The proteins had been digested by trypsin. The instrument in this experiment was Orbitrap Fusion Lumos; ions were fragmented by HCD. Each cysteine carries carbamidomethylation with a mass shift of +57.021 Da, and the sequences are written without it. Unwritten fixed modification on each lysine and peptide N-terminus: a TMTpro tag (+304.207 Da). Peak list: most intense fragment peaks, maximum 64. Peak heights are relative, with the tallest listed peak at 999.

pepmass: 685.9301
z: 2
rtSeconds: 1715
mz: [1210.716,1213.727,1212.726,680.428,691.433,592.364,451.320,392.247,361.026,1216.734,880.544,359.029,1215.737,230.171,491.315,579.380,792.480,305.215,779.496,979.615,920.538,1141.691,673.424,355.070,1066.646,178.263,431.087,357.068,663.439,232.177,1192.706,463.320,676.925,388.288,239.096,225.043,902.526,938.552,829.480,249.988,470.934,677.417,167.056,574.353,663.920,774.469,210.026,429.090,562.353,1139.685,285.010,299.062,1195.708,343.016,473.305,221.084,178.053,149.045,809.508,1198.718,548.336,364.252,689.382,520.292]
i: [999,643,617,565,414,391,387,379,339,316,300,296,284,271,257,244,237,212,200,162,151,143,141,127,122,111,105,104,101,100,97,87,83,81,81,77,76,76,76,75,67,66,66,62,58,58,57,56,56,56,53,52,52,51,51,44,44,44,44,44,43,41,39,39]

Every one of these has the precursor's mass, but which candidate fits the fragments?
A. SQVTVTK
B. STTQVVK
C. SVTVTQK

C fits best. b and y ions that find a matching peak: 4 for A, 4 for B and 12 for C.

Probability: 99%
Ions assigned:
- tag ion, 305.215
- a1, 364.252
- b1, 392.247
- y1, 451.320
- a2, 463.320
- b2-H2O, 473.305
- b2, 491.315
- y2-NH3, 562.353
- b3-H2O, 574.353
- y2, 579.380
- b3, 592.364
- a4, 663.439
- b4-H2O, 673.424
- precursor-H2O^2, 676.925
- precursor-NH3^2, 677.417
- y3, 680.428
- b4, 691.433
- b5-H2O, 774.469
- y4, 779.496
- b5, 792.480
- y5, 880.544
- b6-H2O, 902.526
- b6, 920.538
- y6, 979.615